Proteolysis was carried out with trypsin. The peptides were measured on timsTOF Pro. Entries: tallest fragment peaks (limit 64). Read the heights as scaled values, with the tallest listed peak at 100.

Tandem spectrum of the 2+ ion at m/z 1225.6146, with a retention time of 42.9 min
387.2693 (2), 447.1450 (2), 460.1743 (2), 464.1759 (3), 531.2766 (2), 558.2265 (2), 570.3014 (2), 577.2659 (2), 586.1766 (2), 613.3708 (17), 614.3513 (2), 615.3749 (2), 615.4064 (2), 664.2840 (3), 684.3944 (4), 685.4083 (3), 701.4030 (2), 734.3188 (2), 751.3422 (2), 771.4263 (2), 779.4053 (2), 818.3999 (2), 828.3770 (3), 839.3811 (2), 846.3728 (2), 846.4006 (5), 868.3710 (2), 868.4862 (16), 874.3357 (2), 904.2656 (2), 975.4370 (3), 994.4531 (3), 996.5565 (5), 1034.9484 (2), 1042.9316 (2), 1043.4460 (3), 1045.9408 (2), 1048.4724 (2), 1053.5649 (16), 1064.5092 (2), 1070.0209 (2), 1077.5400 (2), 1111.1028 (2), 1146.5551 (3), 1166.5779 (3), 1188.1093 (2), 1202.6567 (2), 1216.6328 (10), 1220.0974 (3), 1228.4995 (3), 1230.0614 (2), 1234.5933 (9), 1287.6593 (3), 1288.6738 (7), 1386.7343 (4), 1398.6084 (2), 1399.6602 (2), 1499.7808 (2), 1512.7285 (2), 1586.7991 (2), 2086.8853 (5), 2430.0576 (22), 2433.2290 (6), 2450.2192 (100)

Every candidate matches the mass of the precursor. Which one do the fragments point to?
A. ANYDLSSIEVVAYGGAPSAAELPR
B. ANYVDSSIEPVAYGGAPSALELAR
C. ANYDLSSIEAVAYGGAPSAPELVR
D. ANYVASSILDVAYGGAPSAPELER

C

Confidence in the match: very high
Fragment assignments: y(3) (387.2693), y(5) (613.3708), y(6) (684.3944), y(7) (771.4263), y(8) (868.4862), y(10) (996.5565), y(11) (1053.5649), y(12) (1216.6328), y(13) (1287.6593), y(14) (1386.7343), y(16) (1586.7991), b(4) (464.1759), b(5) (577.2659), b(6) (664.2840), b(10) (1064.5092), b(12) (1234.5933), b(4)-NH3 (447.1450), b(8)-H2O (846.4006), b(9)-H2O (975.4370), precursor (2450.2192)